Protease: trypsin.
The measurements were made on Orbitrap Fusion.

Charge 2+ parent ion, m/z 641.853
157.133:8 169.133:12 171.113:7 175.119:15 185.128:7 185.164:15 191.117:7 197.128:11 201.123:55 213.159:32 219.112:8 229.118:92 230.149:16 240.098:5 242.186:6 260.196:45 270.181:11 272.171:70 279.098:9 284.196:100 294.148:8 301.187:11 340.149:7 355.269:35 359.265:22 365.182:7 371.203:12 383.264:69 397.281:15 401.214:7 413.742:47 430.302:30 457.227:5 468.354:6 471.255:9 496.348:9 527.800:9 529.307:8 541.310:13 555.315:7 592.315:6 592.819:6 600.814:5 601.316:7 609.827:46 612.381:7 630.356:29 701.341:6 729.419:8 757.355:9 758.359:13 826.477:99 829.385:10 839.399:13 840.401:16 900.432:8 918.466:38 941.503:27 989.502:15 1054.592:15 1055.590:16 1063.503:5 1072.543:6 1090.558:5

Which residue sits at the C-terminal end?
R, that is, arginine.

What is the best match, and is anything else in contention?
1. VEIDPVTKEPR (confident)

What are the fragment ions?
y1 (175.119) | a2 (201.123) | b2 (229.118) | y2 (272.171) | y3 (401.214) | y7++ (413.742) | b4 (457.227) | y8++ (471.255) | y9++ (527.800) | y4 (529.307) | internal-PVTKE (555.315) | y10++ (592.315) | y10++ iso1 (592.819) | y5 (630.356) | y6 (729.419) | y7 (826.477) | y8 (941.503) | y9 (1054.592) | y9 iso1 (1055.590)
Probable second peptide in the scan: RVDVAVYDAM[+15.9949]K, charge 2, m/z 641.82; its peaks: y2 (294.148) | y3 (365.182) | b3 (371.203) | b5 (541.310) | b8 (918.466) | b9 (989.502)